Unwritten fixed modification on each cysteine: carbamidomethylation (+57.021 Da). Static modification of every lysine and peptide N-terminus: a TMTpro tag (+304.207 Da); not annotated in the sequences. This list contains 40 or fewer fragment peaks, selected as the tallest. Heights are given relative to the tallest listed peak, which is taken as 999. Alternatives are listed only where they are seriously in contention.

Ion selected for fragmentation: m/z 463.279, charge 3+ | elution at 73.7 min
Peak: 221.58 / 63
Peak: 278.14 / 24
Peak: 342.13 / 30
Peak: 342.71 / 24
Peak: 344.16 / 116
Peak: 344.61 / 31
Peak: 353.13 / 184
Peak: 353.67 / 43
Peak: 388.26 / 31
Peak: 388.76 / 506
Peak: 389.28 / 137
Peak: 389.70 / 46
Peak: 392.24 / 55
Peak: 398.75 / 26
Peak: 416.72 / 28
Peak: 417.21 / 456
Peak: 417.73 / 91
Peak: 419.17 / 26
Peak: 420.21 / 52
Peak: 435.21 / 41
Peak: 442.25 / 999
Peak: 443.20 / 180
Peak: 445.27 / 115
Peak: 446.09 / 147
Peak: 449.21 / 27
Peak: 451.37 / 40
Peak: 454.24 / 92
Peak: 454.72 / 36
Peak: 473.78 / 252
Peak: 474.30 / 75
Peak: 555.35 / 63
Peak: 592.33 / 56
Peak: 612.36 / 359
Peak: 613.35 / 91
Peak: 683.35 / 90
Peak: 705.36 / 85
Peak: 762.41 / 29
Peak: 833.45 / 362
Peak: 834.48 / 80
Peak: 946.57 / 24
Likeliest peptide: DATLAGIPLGR - confident
Mods: only the fixed ones; Chemical formula: C55[13C]7H107N15[15N]2O18; Monoisotopic mass: 1386.8156 Da; Matched intensity: 78%; Backbone bonds with an ion: 7 of 10; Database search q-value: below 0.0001; Source protein: 3-oxoacyl-[acyl-carrier protein] reductase (KY5_0707, A0A291Q2K7); Taxon: Streptomyces formicae; Neutral mass: 1386.815 Da
Peaks accounted for:
442.25 → y4
221.58 → y4^2+
555.35 → y5
278.14 → y5^2+
612.36 → y6
683.35 → y7
342.13 → y7^2+
398.75 → y8^2+
449.21 → y9^2+
420.21 → b1
592.33 → b3
705.36 → b4
353.13 → b4^2+
388.76 → b5^2+
833.45 → b6
417.21 → b6^2+
946.57 → b7
473.78 → b7^2+
392.24 → a1
443.20 → y4 isotope
613.35 → y6 isotope
834.48 → b6 isotope

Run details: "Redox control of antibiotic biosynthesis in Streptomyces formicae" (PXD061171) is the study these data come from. Species of origin: Streptomyces formicae. Sample details: material: whole-cell biomass; medium: SFM agar; time: 5 days growth. Proteins were proteolysed with trypsin. Instrument = Orbitrap Eclipse; fragmentation = CID. Low-resolution MS/MS; allow 0.5 m/z on fragment masses.